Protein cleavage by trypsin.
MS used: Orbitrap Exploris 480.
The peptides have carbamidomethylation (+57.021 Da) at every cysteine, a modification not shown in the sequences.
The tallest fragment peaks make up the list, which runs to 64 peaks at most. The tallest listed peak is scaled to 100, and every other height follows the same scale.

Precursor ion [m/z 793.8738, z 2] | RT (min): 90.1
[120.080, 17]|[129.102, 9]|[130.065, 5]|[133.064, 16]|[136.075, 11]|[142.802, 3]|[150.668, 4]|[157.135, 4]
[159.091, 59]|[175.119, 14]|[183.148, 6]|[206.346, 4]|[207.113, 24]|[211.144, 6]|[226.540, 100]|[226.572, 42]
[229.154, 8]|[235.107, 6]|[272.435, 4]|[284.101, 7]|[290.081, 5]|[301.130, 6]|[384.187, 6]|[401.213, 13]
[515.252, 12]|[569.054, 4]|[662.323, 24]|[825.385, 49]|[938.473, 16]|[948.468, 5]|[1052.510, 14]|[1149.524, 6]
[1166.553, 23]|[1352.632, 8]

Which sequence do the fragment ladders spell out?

The precursor at m/z 793.8738, charge 2+, has a neutral mass of 1585.733 Da.

Stepping through the y ions from the C-terminus, beginning from water plus a proton (19.018):
y1 175.119: +156.101 = R
y3 401.213: +226.094 = a gap that may be E + P (this step gives no order)
y4 515.252: +114.039 = N
y5 662.323: +147.071 = F
y6 825.385: +163.062 = Y
y7 938.473: +113.088 = L/I
y8 1052.510: +114.037 = N
y9 1166.553: +114.043 = N
y10 1352.632: +186.079 = W
Remaining mass between the last y ion and MH+: 234.11 = a gap that may be A + Y, or F + S, or H + P (this step gives no order)

From these steps alone: [234.11 Da]WNNLYFN[226.094 Da]R. Read L as L or I.

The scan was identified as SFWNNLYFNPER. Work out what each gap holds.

Gap 234.11 -> SF (234.100)
Gap 226.094 -> PE (226.095)
Its calculated mass is 1585.731 Da, and the precursor gives 1585.733.

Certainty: 0.99
Annotation: imm F = 120.080, imm Y = 136.075, imm W = 159.091, y1+ = 175.119, a2+ = 207.113, b2+ = 235.107, int(WN) = 301.130, y3-NH3+ = 384.187, y3+ = 401.213, y4+ = 515.252, y5+ = 662.323, y6+ = 825.385, y7+ = 938.473, y8+ = 1052.510, y9-NH3+ = 1149.524, y9+ = 1166.553, y10+ = 1352.632